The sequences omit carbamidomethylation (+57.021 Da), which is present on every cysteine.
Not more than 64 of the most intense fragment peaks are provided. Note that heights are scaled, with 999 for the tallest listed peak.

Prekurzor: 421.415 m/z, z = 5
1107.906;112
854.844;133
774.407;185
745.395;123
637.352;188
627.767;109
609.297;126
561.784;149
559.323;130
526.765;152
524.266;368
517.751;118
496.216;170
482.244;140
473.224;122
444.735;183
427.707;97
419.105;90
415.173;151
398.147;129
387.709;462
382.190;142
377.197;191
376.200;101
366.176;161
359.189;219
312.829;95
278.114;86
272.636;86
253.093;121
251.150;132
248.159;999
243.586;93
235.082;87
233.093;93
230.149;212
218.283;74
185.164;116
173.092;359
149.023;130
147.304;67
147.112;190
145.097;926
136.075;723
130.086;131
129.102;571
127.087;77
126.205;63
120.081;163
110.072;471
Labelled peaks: 147.112 (y1); 248.159 (y2); 377.197 (y3); 524.266 (y4); 637.352 (y5); 774.407 (y6); 387.709 (y6++); 444.735 (y7++); 561.784 (y9++); 173.092 (b2); 526.765 (b10++); 129.102 (y1-H2O); 130.086 (y1-NH3); 230.149 (y2-H2O); 359.189 (y3-H2O); 517.751 (y8-NH3++); 382.190 (b7-H2O++); 482.244 (b9-H2O++); 145.097 (a2); 251.150 (int HL); 253.093 (int DH); 278.114 (int YN); 366.176 (int DHL); 415.173 (int YNH); 496.216 (int N(+0.98)KDH); 110.072 (imm(H)); 120.081 (imm(F)); 136.075 (imm(Y))
Putative peptide: TAN(+0.98)KDHLVTAYNHLFETK
Reliability: 95%
Formula: C94H143N25O30
Theoretical neutral mass: 2102.0433 Da
Cleavages seen: 10 of 17
Measured neutral mass: 2102.039 Da

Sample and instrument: In terms of species, the sample is from Homo sapiens. The protease here was trypsin. The fragments were produced by HCD.